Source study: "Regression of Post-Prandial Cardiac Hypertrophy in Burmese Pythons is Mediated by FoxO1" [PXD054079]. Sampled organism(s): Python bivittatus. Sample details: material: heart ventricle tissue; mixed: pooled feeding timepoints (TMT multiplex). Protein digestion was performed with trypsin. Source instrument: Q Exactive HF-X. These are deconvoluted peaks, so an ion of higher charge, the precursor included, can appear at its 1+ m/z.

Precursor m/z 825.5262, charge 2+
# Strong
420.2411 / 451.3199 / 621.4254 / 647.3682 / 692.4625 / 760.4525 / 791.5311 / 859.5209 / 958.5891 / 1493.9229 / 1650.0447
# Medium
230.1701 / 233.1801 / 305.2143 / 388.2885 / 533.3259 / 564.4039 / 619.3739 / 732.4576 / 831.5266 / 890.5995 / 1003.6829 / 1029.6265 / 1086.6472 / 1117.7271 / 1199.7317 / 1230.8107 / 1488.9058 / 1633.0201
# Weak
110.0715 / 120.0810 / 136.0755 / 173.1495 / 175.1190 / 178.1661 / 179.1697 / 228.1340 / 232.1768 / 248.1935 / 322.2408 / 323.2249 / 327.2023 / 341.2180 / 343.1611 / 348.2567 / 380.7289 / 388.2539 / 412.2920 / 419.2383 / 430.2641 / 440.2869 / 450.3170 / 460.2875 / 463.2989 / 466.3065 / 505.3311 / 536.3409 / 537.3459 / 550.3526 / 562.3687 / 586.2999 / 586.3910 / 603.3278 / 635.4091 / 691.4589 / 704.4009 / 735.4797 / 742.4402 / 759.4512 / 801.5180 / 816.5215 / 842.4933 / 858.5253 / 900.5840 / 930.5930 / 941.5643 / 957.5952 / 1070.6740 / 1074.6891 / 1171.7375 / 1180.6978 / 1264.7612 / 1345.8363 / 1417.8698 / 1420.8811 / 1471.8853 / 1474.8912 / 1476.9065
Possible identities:
* [+304.2071]-DLNIVVAGLK[+304.2071]	0.99
Modified residues: a TMTpro tag on the N-terminus and a TMTpro tag on K10; Elemental formula: C63[13C]14H134N14[15N]4O20; Precursor mass error: +0.3 ppm; Share of listed intensity explained: 78%; Bonds covered: 9 of 9; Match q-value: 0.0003; Source protein: Titin (TTN, A0A9F5I8Y1); Measured neutral mass: 1649.038 Da; Order taken from the database: none
Marked peaks:
* 228.1340 = LN internal
* 305.2143 = whole tag
* 327.2023 = NIV internal
* 341.2180 = LNI internal
* 420.2411 = b1+
* 440.2869 = LNIV internal
* 451.3199 = y1+
* 505.3311 = a2+
* 533.3259 = b2+
* 564.4039 = y2+
* 619.3739 = a3+
* 621.4254 = y3+
* 647.3682 = b3+
* 692.4625 = y4+
* 732.4576 = a4+
* 742.4402 = b4-H2O+
* 760.4525 = b4+
* 791.5311 = y5+
* 816.5215 = parent-H2O++
* 831.5266 = a5+
* 842.4933 = b5-NH3+
* 859.5209 = b5+
* 890.5995 = y6+
* 930.5930 = a6+
* 941.5643 = b6-NH3+
* 958.5891 = b6+
* 1003.6829 = y7+
* 1029.6265 = b7+
* 1086.6472 = b8+
* 1117.7271 = y8+
* 1171.7375 = a9+
* 1199.7317 = b9+
* 1230.8107 = y9+
* 1650.0447 = parent+